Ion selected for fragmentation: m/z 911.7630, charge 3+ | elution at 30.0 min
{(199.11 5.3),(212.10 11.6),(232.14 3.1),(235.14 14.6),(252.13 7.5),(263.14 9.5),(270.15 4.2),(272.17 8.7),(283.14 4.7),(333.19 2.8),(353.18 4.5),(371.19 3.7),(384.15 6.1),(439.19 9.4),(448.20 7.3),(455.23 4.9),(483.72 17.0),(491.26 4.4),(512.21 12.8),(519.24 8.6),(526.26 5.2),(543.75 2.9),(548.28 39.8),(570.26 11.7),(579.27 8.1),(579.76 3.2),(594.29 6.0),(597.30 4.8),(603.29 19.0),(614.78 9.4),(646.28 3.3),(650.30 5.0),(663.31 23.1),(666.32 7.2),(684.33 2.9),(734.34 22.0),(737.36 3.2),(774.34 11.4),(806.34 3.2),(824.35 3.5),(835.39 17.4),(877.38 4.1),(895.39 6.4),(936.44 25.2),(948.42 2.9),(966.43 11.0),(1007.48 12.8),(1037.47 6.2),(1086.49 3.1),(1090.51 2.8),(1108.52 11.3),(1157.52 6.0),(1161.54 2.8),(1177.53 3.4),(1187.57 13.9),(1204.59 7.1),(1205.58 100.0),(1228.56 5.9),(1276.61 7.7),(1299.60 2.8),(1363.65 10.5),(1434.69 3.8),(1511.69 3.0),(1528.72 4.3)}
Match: YVPNGDQPGGTAAAASAPTATTAN(deam)GSATGR
How sure: high
Competing matches: none found
Molecular formula: C112H177N35O45 | Error: +1.2 ppm | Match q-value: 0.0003 | Observed mass: 2732.267 Da
Identified fragments:
{(199.11 5.3) (internal-PT),(212.10 11.6) (internal-PN),(232.14 3.1) (y2),(235.14 14.6) (a2),(252.13 7.5) (internal-APT-H2O),(263.14 9.5) (b2),(270.15 4.2) (internal-APT),(272.17 8.7) (?),(283.14 4.7) (internal-QPG),(333.19 2.8) (y3),(353.18 4.5) (?),(371.19 3.7) (internal-PTAT),(384.15 6.1) (?),(439.19 9.4) (?),(448.20 7.3) (?),(455.23 4.9) (internal-PGGTAA),(483.72 17.0) (?),(491.26 4.4) (y5),(512.21 12.8) (internal-PNGDQ),(519.24 8.6) (?),(526.26 5.2) (?),(543.75 2.9) (?),(548.28 39.8) (y6),(570.26 11.7) (?),(579.27 8.1) (?),(579.76 3.2) (?),(594.29 6.0) (y13-H2O²⁺),(597.30 4.8) (?),(603.29 19.0) (y13²⁺),(614.78 9.4) (?),(646.28 3.3) (b6),(650.30 5.0) (?),(663.31 23.1) (y7),(666.32 7.2) (?),(684.33 2.9) (?),(734.34 22.0) (y8),(737.36 3.2) (?),(774.34 11.4) (b7),(806.34 3.2) (?),(824.35 3.5) (?),(835.39 17.4) (y9),(877.38 4.1) (?),(895.39 6.4) (?),(936.44 25.2) (y10),(948.42 2.9) (?),(966.43 11.0) (?),(1007.48 12.8) (y11),(1037.47 6.2) (?),(1086.49 3.1) (b11),(1090.51 2.8) (y12-H2O),(1108.52 11.3) (y12),(1157.52 6.0) (b12),(1161.54 2.8) (?),(1177.53 3.4) (?),(1187.57 13.9) (?),(1204.59 7.1) (?),(1205.58 100.0) (y13),(1228.56 5.9) (b13),(1276.61 7.7) (y14),(1299.60 2.8) (b14),(1363.65 10.5) (y15),(1434.69 3.8) (y16),(1511.69 3.0) (b17-NH3),(1528.72 4.3) (?)}

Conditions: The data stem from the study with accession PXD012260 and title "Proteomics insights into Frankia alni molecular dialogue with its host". In terms of species, the sample is from Frankia alni ACN14a. The sample: strain: ACN14a. Proteins were proteolysed with trypsin. Acquisition was done on Q Exactive.